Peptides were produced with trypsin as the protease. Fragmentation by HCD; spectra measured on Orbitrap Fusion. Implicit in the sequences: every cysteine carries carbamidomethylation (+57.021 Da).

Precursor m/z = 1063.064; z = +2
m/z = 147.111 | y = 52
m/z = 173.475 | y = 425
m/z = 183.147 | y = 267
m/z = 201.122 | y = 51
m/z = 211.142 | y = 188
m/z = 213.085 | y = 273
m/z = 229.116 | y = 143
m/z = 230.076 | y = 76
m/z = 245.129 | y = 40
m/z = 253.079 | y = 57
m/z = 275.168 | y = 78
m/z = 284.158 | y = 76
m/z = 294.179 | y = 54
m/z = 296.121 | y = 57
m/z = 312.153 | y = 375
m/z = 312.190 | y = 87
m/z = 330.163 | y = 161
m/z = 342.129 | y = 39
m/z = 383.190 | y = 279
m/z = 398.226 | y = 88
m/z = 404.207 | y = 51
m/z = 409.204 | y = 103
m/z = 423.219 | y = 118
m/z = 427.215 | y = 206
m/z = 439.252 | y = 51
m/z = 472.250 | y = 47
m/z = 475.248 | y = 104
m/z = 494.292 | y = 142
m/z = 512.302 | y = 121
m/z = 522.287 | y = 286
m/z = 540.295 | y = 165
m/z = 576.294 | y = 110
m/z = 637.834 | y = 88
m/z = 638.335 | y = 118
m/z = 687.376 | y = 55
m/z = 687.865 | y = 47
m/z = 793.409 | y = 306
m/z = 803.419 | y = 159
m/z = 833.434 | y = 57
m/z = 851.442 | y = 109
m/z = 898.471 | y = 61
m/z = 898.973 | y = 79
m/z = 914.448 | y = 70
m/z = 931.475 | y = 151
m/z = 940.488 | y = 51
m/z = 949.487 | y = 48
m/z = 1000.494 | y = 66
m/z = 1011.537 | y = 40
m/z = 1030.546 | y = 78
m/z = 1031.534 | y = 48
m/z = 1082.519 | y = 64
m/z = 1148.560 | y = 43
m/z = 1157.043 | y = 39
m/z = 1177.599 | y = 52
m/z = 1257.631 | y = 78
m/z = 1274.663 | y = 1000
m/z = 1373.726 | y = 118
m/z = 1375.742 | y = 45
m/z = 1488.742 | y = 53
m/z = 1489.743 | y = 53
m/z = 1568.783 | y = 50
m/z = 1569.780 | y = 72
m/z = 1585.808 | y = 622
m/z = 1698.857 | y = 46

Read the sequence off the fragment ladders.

With a charge of 2+, the precursor at m/z 1063.064 amounts to 2124.113 Da as a neutral molecule.

y series (read from the C-terminus; start 19.018, water plus a proton):
y1 147.111: +128.093 = K
y2 275.168: +128.057 = Q
y3 404.207: +129.039 = E
y4 475.248: +71.041 = A
y5 576.294: +101.046 = T
y7 803.419: +227.125 = a gap consistent with A + R, or L/I + N, or Q + V
y8 931.475: +128.056 = Q
y9 1030.546: +99.071 = V
y10 1177.599: +147.053 = F
y11 1274.663: +97.064 = P
y12 1373.726: +99.063 = V
y13 1488.742: +115.016 = D
y14 1585.808: +97.066 = P
Intact peptide (MH+) less the final y ion: 539.31 = a gap, not read here

b series from the N-terminal end, starting value H+ (1.007):
b2 229.116: +228.109 = a gap consistent with D + L/I, or E + V, or M + P
b3 330.163: +101.047 = T
b4 427.215: +97.052 = P
b5 540.295: +113.080 = L/I
b? 851.442: +311.147 = a gap, not read here

What the steps support is <228.109>TPLPDVPFVQ<227.125>TAEQK; they leave the rest open. L stands for leucine or isoleucine, which have the same mass.

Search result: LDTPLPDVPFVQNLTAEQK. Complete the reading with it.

LD accounts for the 228.109 gap (calc. 228.111).
NL accounts for the 227.125 gap (calc. 227.127).
Whole peptide: calculated 2124.110 Da, measured 2124.113.

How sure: very high
Peak identities:
  147.111 y1
  183.147 int PL-CO
  201.122 a2
  211.142 int PL
  213.085 int PD
  229.116 b2
  275.168 y2
  294.179 int TPL-H2O
  312.153 b3-H2O
  312.190 int TPL
  330.163 b3
  404.207 y3
  409.204 b4-H2O
  423.219 int PLPD
  427.215 b4
  472.250 int PFVQ
  475.248 y4
  512.302 a5
  522.287 b5-H2O
  540.295 b5
  576.294 y5
  637.834 y11 2+
  638.335 y11 2+ iso1
  687.376 y12 2+
  793.409 y14 2+
  803.419 y7
  833.434 b8-H2O
  851.442 b8
  898.471 y16 2+
  898.973 y16 2+ iso1
  914.448 y8-NH3
  931.475 y8
  940.488 y17-NH3 2+
  1030.546 y9
  1177.599 y10
  1257.631 y11-NH3
  1274.663 y11
  1373.726 y12
  1488.742 y13
  1489.743 y13 iso1
  1568.783 y14-NH3
  1569.780 y14-NH3 iso1
  1585.808 y14